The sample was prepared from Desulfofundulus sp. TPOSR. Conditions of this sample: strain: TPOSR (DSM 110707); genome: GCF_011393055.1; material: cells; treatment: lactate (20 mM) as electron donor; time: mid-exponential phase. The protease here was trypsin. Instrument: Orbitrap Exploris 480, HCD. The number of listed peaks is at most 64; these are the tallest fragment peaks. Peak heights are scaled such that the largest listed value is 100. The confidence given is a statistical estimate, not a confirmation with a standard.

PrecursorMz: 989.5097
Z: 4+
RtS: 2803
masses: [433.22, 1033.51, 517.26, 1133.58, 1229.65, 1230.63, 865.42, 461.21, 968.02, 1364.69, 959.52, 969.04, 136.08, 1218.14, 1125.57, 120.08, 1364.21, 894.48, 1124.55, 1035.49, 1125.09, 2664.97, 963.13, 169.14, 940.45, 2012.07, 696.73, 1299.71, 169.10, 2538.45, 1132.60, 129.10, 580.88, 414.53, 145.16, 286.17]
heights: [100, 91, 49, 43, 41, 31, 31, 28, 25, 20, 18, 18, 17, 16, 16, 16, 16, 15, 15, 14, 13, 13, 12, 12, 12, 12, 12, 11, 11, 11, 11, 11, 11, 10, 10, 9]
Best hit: TPSGKIEFVSSLLEKNGFPSFPAYEPVPAPPEGYFR (60%)
Fragment matches: Imm-F = 120.08; Imm-Y = 136.08; internal-PA = 169.10; y7²⁺ = 433.22; internal-PAYE = 461.21; y9²⁺ = 517.26; y7 = 865.42; b17²⁺ = 894.48; b9 = 959.52; b18²⁺ = 968.02; y9 = 1033.51; y30³⁺ = 1124.55; b21-NH3²⁺ = 1125.09; b11 = 1133.58; y11 = 1229.65